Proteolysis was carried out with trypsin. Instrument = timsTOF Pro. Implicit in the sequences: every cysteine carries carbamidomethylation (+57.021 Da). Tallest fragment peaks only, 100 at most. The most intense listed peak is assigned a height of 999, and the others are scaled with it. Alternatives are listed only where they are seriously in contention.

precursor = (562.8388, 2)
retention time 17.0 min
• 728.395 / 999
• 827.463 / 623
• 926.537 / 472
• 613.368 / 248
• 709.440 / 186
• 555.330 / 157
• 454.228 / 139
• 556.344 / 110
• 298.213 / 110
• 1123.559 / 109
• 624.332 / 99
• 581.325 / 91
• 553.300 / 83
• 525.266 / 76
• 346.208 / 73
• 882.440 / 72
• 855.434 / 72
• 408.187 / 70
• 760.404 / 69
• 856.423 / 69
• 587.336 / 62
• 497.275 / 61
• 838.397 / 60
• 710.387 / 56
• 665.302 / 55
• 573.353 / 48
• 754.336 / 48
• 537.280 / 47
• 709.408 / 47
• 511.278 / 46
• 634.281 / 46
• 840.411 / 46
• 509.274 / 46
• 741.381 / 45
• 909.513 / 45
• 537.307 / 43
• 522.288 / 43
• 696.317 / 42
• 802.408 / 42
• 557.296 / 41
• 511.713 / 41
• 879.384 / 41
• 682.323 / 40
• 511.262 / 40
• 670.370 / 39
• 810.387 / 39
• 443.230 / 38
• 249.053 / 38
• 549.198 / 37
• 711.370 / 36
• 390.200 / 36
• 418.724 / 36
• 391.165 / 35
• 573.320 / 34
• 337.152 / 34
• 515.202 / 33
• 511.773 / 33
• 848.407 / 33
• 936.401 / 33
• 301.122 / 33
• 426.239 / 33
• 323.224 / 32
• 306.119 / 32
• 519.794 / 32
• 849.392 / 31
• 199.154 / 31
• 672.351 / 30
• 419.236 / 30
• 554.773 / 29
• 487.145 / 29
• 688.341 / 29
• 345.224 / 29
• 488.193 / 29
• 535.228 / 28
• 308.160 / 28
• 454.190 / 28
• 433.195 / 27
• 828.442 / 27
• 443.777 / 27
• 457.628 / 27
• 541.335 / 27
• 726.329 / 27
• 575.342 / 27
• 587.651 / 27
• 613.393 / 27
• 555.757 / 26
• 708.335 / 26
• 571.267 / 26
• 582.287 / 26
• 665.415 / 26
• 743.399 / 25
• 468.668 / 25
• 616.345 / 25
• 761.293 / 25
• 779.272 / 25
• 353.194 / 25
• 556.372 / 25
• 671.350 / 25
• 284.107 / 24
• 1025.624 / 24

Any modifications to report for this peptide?
Modifications to report: none.

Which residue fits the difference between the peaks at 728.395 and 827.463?
The gap amounts to 99.068; the matching residue is valine (V) at residue mass 99.068.

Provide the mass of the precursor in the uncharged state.
The calculation (m/z − 1.00728) × 2 returns 1123.663 Da.

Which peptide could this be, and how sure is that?
VVVVDGPIAAGK (99%)

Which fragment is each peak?
y4 = 346.208; y6 = 556.344; y7 = 613.368; y8 = 728.395; y9 = 827.463; y10 = 926.537; b3 = 298.213; y8-18 = 710.387; y8-17 = 711.370; y10-17 = 909.513